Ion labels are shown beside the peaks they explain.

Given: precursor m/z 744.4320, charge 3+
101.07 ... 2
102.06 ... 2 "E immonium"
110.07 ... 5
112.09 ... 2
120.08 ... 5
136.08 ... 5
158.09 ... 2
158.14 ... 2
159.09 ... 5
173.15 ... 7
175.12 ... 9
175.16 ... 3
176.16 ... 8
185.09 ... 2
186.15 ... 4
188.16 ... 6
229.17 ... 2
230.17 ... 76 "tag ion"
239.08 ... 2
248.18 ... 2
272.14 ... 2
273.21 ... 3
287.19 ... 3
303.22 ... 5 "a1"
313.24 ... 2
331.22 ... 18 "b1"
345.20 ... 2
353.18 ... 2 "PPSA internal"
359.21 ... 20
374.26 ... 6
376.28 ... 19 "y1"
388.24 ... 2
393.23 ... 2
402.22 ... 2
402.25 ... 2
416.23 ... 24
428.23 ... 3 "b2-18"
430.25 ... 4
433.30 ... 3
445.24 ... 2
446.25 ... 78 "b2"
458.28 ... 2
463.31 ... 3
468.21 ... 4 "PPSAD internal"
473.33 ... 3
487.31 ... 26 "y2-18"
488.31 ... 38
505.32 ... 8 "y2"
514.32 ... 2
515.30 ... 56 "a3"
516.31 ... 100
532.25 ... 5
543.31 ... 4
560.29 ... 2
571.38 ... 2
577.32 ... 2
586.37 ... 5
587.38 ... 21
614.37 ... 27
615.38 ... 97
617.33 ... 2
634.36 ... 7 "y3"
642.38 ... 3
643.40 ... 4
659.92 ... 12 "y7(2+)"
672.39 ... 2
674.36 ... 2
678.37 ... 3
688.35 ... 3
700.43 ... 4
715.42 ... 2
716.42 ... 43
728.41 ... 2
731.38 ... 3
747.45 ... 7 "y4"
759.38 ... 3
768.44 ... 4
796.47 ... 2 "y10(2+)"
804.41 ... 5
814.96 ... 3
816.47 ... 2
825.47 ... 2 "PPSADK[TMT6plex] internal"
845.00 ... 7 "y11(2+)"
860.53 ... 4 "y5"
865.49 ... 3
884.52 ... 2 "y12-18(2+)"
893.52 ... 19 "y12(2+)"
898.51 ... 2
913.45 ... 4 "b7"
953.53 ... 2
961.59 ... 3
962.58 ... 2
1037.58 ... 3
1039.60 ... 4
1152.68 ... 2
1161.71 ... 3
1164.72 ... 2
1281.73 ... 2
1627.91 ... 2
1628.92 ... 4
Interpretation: [TMT6plex]-TDPPSADK[TMT6plex]TLLEEK[TMT6plex], near certain, 99%
Molecular formula: C90[13C]12H170N19[15N]3O32; From protein: GrpE protein homolog 1, mitochondrial (Grpel1, Q99LP6); Location: 51-64; Species: Mus musculus; Measured neutral mass: 2230.274 Da

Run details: Biological source: Mus musculus. Sample conditions: material: skeletal muscle. Proteolytic enzyme: trypsin. Instrument = Q Exactive HF.